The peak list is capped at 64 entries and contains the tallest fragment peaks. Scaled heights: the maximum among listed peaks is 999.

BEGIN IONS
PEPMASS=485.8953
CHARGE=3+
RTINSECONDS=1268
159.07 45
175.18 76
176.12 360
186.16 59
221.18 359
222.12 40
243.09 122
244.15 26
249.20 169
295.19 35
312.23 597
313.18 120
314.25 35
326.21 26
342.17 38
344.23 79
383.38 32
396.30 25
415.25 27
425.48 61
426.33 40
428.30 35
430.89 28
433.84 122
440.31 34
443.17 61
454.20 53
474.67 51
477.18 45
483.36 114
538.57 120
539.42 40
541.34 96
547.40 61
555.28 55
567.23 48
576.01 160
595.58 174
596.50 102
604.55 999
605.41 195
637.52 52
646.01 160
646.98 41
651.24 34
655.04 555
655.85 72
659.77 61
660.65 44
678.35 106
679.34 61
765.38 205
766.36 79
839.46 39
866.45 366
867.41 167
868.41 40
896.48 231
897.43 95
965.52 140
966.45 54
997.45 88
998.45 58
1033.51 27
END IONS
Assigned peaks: 175.18 [y1] | 312.23 [y2] | 541.34 [y4] | 678.35 [y5] | 765.38 [y6] | 383.38 [y6++] | 866.45 [y7] | 433.84 [y7++] | 965.52 [y8] | 483.36 [y8++] | 547.40 [y9++] | 576.01 [y10++] | 604.55 [y11++] | 655.04 [y12++] | 249.20 [b2] | 295.19 [y2-NH3] | 646.01 [y12-H2O++] | 221.18 [a2] | 679.34 [y5 isotope] | 766.36 [y6 isotope] | 867.41 [y7 isotope] | 966.45 [y8 isotope]
Putative peptide: FTGGQVTSHNDHR, 99%
Calculated monoisotopic mass: 1454.6651 Da
Precursor mass error: -0.7 ppm
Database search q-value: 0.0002
Order not shown by the fragments: N10-D11

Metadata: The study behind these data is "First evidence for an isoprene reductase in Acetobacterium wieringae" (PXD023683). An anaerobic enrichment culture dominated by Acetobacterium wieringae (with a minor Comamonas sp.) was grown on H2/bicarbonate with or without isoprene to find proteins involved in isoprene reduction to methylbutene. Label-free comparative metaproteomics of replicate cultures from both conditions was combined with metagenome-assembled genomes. The protein sample was treated with trypsin for digestion. Measured on Orbitrap Fusion Lumos (HCD). Fragment masses are of low resolution, good to about 0.5 m/z.